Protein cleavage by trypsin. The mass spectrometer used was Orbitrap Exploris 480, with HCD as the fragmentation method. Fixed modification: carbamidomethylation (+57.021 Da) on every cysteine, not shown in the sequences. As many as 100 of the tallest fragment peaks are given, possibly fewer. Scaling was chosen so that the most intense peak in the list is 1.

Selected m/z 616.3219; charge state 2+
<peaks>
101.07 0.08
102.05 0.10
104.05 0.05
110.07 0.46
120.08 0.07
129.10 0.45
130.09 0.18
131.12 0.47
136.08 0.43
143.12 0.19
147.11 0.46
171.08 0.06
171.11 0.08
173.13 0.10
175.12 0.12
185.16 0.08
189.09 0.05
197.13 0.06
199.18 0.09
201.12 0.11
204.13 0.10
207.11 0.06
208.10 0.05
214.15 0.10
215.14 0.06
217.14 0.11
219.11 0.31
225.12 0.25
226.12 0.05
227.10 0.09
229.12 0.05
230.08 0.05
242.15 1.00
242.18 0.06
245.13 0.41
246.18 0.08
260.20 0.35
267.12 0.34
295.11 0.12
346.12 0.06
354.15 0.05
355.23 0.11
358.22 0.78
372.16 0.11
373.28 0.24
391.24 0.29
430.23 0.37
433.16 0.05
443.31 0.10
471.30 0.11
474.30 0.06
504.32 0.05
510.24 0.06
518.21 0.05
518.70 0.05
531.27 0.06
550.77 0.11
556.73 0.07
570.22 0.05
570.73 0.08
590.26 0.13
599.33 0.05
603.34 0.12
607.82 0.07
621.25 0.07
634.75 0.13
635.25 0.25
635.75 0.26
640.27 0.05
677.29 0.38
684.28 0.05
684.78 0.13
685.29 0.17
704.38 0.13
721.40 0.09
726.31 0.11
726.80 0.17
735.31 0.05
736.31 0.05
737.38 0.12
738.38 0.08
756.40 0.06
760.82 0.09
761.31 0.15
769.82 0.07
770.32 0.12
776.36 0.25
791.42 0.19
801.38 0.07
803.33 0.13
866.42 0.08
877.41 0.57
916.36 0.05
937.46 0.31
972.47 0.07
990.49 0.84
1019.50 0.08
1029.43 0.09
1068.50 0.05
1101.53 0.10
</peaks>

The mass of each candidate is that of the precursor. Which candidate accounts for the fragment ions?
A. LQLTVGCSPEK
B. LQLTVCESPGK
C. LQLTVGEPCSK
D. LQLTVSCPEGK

LQLTVSCPEGK, candidate D. b and y ions matched to peaks: 7 for A, 8 for B, 7 for C and 10 for D.

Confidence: 0.99
Interpreted peaks:
- b2, 242.15
- y9, 990.49
- y8, 877.41
- y1, 147.11
- y1-18, 129.10
- y6, 677.29
- y4, 430.23
- b2-17, 225.12
- y7, 776.36
- y1-17, 130.09
- y5, 590.26
- b3, 355.23
- y10-18^2, 550.77
- y2, 204.13
- immonium E, 102.05
- y10-17, 1101.53
- a2, 214.15
- immonium Q, 101.07
- b10-17, 1068.50
Apparently also in the isolation window: AYHQDNADSHEVTSLSTEDLVK, 4+, precursor 615.54. Ions: y2 246.18, b3 372.16, y4 474.30, y5 603.34, y6 704.38, y7 791.42